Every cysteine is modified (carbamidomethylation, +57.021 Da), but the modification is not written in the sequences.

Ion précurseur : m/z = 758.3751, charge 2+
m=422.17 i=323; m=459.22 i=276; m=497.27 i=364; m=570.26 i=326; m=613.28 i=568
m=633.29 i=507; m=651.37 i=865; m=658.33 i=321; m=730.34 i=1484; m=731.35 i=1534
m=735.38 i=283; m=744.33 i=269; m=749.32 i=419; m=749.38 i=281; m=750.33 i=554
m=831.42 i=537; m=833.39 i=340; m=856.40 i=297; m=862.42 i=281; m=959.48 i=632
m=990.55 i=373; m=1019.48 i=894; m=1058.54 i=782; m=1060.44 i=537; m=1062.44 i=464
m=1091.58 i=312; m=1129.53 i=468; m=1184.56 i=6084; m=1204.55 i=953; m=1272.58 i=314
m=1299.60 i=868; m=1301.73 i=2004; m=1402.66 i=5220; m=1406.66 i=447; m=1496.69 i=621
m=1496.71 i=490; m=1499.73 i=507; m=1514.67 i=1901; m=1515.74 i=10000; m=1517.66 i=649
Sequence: LPTGQWGCCPLVK
Confidence: 0.90
Molecular formula: C67H106N18O18S2; Monoisotopic mass: 1514.7374 Da; Intensity explained: 42%; Bond coverage: 5 of 12; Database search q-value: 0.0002; Residues whose order the peaks leave open: P2-T3, G4-Q5, G7-C9, P10-K13
Matched peaks:
b_5	497.27
p-H2O++	749.38
y_7	833.39
y_8	1019.48
b_9	1060.44
y_10	1204.55
y_12	1402.66
p	1515.74

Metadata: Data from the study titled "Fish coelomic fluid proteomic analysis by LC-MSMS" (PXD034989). Cleaved with trypsin. Instrument used: timsTOF Pro.